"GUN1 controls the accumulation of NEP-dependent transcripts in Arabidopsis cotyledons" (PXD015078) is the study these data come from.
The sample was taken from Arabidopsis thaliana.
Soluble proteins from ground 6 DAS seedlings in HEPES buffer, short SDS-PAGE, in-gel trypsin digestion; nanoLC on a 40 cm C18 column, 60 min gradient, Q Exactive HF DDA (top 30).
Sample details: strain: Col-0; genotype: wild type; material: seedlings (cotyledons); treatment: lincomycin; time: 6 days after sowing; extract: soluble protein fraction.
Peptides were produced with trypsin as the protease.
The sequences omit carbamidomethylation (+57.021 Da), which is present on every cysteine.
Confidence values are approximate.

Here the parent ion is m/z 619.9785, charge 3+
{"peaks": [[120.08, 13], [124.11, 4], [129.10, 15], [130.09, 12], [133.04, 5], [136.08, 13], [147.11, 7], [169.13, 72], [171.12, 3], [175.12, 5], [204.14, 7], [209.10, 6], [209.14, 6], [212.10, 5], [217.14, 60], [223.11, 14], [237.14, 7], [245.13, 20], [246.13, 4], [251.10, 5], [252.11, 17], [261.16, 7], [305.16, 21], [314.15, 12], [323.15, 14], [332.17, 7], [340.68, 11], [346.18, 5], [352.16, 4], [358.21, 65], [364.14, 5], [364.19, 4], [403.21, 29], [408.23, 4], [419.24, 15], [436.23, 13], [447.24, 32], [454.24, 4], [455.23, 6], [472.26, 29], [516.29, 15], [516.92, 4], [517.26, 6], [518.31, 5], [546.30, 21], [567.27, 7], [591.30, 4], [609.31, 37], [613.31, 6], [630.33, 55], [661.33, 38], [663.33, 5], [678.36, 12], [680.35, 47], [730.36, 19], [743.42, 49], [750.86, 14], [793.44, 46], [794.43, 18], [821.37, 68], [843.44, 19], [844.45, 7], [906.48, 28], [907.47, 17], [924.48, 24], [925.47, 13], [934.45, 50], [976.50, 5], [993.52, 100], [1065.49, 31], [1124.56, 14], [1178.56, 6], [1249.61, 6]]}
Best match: [Gln->pyro-Glu]-QVVHVDCIMLAHNPGGK [very strong, 99%]
PTMs: cyclisation to pyroglutamate on the N-terminus; Elemental formula: C80H128N24O23S2; Bond coverage: 14 of 16; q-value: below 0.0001; Precursor neutral mass: 1856.914 Da
Fragment ions: y1-H2O+ 129.10; y1-NH3+ 130.09; Imm-C(cam) 133.04; y1+ 147.11; y2+ 204.14; internal-AH 209.10; internal-VH-CO 209.14; internal-NP 212.10; internal-IM-CO 217.14; internal-VH 237.14; internal-IM 245.13; internal-HN 252.11; y3+ 261.16; y6++ 305.16; internal-AHN 323.15; y7-NH3++ 332.17; y7++ 340.68; y4+ 358.21; a4+ 419.24; internal-LAHN 436.23; b4+ 447.24; y5-NH3+ 455.23; y5+ 472.26; y14+++ 516.92; y14+++ isotope 517.26; a5+ 518.31; b5+ 546.30; y6+ 609.31; b6+ 661.33; y7-NH3+ 663.33; y7+ 680.35; b13++ 750.86; y8+ 793.44; b7+ 821.37; y9+ 924.48; b8+ 934.45; b9+ 1065.49; b10+ 1178.56; b11+ 1249.61